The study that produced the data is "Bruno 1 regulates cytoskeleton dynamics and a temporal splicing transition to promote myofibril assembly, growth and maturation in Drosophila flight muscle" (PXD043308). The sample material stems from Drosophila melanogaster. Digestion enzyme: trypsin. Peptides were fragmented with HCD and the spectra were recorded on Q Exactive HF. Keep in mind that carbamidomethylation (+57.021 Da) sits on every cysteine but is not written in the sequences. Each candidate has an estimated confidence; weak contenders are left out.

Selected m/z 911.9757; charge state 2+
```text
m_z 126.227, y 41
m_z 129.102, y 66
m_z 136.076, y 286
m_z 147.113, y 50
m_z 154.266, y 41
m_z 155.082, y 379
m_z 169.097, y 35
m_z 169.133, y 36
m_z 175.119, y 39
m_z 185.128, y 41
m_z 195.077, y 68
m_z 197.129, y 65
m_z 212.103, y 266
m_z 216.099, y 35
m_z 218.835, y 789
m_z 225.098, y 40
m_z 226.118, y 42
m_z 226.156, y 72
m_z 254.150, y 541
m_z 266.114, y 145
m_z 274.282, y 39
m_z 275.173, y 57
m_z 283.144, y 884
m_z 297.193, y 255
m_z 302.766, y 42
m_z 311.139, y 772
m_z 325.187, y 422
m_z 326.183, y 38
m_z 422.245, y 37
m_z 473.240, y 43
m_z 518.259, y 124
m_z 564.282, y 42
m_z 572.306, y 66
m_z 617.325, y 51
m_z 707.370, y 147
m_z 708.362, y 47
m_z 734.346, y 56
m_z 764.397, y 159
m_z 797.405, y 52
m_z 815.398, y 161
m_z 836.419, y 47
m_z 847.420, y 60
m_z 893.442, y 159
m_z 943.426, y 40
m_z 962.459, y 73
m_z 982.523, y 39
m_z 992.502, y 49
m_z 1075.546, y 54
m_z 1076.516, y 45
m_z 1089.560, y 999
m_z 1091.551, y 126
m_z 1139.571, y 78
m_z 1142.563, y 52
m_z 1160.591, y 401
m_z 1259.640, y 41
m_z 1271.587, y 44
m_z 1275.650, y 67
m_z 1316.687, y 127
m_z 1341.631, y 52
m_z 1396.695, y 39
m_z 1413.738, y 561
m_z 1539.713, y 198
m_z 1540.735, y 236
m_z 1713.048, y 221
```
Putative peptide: FYVPGVAPVEFVQDQK
Confidence: confident, 99%
PTMs: none
Theoretical neutral mass: 1821.9301 Da
Intensity explained: 64%
Bonds covered: 13 of 15
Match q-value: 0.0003
Peptide ends: one end was not made by the enzyme
Order not fixed by the main ion series: F1-Y2, Q13-D14
Matched peaks:
1089.560: y9
283.144: a2
311.139: b2
1413.738: y13
254.150: VPG internal
325.187: PGVA internal
1160.591: y10
155.082: PG internal
136.076: imm Y
764.397: y6
893.442: y7
707.370: y13++
1316.687: y12
518.259: y4
572.306: PVEFV internal
129.102: y1-H2O
197.129: VP internal
275.173: y2
1142.563: y10-H2O
617.325: y5
147.113: y1
992.502: y8
473.240: PVEF internal
564.282: b5
1259.640: y11
1396.695: y13-NH3
169.133: VP-CO internal
169.097: AP internal